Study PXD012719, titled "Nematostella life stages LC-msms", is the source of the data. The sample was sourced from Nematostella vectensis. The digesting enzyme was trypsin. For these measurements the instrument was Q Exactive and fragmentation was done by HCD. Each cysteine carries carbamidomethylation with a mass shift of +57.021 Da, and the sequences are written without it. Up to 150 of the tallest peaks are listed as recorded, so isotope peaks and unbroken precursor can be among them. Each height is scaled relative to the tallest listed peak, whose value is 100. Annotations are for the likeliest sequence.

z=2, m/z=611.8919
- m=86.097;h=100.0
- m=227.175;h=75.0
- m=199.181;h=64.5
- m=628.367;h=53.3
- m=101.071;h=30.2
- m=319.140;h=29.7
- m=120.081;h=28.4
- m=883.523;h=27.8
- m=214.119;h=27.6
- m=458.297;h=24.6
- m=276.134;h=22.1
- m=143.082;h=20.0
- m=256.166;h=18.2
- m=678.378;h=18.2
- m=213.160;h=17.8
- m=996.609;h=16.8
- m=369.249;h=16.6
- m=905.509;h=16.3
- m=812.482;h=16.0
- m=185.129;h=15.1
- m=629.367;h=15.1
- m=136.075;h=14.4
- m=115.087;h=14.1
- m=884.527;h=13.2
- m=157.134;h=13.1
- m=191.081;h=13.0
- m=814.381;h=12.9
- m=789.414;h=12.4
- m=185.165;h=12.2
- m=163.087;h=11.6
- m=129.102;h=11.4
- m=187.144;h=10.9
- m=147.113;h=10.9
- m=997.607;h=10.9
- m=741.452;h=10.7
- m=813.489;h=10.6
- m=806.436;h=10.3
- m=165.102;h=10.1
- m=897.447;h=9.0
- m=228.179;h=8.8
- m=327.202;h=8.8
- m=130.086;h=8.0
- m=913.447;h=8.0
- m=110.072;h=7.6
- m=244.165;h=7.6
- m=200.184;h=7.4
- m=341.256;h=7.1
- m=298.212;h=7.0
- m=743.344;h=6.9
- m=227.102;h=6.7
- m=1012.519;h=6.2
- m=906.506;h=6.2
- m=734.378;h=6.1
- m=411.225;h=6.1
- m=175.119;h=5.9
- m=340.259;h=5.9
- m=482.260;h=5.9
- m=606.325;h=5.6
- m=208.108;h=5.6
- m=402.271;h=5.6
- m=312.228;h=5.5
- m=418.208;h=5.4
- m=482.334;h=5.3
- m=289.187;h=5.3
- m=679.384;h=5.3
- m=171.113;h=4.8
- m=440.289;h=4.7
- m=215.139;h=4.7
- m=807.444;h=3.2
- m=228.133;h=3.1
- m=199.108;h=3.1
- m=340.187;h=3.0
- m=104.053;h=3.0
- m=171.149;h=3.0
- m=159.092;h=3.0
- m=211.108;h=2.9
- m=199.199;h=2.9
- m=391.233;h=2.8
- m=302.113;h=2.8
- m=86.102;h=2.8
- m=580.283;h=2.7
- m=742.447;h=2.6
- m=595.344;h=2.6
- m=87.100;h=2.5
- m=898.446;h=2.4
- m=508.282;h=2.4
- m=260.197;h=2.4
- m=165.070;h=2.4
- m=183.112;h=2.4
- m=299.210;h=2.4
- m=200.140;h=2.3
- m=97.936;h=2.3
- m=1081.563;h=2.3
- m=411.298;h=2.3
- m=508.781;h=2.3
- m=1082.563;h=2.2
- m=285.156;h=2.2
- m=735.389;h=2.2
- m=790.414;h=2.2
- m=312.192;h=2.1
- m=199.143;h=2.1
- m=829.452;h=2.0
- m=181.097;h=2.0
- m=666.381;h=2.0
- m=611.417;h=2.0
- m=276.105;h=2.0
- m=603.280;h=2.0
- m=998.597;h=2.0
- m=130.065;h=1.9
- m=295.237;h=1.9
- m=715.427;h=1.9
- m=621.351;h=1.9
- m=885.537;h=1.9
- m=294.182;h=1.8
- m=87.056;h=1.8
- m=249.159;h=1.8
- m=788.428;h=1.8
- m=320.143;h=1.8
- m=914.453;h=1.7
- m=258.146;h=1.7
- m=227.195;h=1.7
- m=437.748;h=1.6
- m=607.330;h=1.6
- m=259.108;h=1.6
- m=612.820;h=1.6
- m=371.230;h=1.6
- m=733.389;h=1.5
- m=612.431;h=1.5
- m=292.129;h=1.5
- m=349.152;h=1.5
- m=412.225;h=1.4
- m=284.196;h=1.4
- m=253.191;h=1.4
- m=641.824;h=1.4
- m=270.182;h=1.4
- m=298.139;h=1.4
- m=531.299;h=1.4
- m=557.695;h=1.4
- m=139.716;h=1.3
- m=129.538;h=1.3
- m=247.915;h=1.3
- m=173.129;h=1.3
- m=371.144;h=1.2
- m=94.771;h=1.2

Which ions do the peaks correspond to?
imm. L/I at 86.097, imm. L/I isotope at 87.100, y1-18 at 129.102, y1-17 at 130.086, y1 at 147.113, a2 at 199.181, y2-18 at 200.140, a2 isotope at 200.184, b2 at 227.175, b2 isotope at 228.179, internal IAA at 256.166, y3 at 289.187, internal LIA at 298.212, internal IPE at 340.187, b3 at 340.259, internal LIAA at 369.249, y7^2 at 371.230, y4 at 402.271, internal AIPE at 411.225, b4 at 411.298, internal AIPE isotope at 412.225, internal PEIAA at 482.260, b5 at 482.334, y6 at 628.367, y6 isotope at 629.367, y7 at 741.452, y8 at 812.482, y8 isotope at 813.489, y9 at 883.523, y9 isotope at 884.527, y9 2nd isotope at 885.537, y10 at 996.609, y10 isotope at 997.607

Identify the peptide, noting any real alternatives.
ILIAAIPEIAAK, 0.99

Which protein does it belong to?
S-methyl-5'-thioadenosine phosphorylase (v1g214799, A7SN31), residues 246 to 257.

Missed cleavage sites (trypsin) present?
None present.

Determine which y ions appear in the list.
y1, y3, y4, y6, y7, y8, y9 and y10.

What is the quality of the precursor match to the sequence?
The calculated value is m/z 611.8921, and the resulting error is -0.3 ppm.